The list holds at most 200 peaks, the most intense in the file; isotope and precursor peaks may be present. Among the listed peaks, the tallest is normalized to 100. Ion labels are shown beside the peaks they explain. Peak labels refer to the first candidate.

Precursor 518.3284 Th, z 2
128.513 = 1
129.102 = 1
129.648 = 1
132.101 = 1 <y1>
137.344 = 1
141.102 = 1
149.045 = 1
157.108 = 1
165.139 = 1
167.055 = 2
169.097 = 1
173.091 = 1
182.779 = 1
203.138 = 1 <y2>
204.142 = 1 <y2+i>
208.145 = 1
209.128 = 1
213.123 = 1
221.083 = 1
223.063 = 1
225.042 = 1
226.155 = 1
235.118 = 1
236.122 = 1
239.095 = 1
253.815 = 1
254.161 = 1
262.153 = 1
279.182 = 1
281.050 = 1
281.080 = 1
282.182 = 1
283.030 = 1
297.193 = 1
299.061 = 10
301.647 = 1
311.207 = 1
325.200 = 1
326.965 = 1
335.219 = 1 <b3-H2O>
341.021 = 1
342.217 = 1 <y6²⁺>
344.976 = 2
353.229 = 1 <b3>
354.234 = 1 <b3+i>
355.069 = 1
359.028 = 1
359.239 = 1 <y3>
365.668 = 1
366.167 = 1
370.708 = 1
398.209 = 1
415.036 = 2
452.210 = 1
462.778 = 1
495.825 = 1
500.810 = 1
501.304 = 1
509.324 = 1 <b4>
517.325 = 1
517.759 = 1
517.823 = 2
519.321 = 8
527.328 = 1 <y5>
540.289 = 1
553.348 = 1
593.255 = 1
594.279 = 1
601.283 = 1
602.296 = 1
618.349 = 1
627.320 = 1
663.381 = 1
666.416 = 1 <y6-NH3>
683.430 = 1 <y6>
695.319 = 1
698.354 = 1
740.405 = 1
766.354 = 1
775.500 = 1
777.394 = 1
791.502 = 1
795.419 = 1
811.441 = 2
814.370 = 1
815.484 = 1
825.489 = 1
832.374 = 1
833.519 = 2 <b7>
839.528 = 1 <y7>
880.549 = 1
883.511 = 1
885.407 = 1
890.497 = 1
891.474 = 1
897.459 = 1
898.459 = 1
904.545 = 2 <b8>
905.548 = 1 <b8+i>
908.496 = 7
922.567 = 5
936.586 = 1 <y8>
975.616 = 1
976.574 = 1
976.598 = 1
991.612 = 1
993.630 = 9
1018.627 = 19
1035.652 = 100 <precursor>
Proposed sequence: VPRRPARAL - 0.90
Formula: C45H82N18O10; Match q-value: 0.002; Protein: Brevican core protein (BCAN, Q96GW7); Observed mass: 1034.642 Da; Stretches of unproven order: P5-A6

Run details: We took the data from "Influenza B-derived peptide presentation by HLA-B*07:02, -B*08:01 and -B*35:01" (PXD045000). Source organism: Homo sapiens. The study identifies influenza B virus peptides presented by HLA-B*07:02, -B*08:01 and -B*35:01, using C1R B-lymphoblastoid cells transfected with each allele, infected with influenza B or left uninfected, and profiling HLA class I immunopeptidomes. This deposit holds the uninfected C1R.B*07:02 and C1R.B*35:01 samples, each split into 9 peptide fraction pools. Cryomilled cell lysis, HLA-I immunoaffinity purification with W6/32, acid elution, RP-HPLC fractionation pooled into 9 pools, iRT peptides spiked; DDA LC-MS/MS on Q Exactive Plus. Sample conditions: strain: C1R.B*07:02; material: B-lymphoblastoid cells; genotype: transfected with HLA-B*07:02; treatment: uninfected; extract: HLA class I peptides immunopurified with W6/32 antibody; fraction: pool 8. Protease digestion: not performed.